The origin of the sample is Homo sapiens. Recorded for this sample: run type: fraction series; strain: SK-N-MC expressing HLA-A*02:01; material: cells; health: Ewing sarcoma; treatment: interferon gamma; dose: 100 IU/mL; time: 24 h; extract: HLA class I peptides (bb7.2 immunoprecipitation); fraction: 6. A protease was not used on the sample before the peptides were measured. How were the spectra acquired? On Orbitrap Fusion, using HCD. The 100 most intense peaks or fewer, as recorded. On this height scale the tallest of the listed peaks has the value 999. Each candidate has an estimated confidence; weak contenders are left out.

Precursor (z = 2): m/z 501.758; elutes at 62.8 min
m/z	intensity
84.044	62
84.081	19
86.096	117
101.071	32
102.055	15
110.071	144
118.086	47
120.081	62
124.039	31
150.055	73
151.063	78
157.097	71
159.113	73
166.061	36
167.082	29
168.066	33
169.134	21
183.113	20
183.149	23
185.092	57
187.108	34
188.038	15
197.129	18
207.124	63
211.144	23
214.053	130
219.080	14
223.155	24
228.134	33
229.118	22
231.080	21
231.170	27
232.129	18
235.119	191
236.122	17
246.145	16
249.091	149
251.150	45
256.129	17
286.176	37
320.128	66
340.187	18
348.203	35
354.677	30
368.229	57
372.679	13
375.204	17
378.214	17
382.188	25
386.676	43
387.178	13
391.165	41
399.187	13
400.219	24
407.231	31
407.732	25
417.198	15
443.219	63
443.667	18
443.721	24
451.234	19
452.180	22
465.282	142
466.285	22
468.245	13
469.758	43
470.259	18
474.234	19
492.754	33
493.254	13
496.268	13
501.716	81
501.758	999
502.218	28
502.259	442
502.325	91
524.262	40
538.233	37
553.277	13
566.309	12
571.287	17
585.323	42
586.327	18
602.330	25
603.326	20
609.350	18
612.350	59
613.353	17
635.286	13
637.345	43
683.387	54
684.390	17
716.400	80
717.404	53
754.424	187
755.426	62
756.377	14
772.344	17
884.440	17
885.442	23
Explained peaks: y1 (118.086), y2 (231.170), y3 (368.229), y4 (465.282), y5 (612.350), y6 (683.387), y7 (754.424), y8++ (451.234), b2 (249.091), b3 (320.128), b4 (391.165), b5 (538.233), b6 (635.286), b7 (772.344), b7++ (386.676), b8++ (443.219), b2-CH4SO (185.092), b2-H2O (231.080), b3-CH4SO (256.129), b5-CH4SO (474.234), b6-CH4SO (571.287), p-CH4SO++ (469.758), p-H2O++ (492.754), p++ (501.758), internal PHL (348.203), internal FPH (382.188), immonium L/I (86.096), immonium H (110.071), immonium F (120.081), b7++ 13C (387.178), b8++ 13C (443.721), y4 13C (466.285), p-CH4SO++ 13C (470.259), p-H2O++ 13C (493.254), p++ 13C (502.259), y5 13C (613.353), y6 13C (684.390), y7 13C (755.426)
Proposed sequence: TM(ox)AAFPHLV (firm, 99%)
Mods: oxidation on M2
Monoisotopic mass: 1001.5004 Da
Share of listed intensity explained: 60%
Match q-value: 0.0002
Measured neutral mass: 1001.501 Da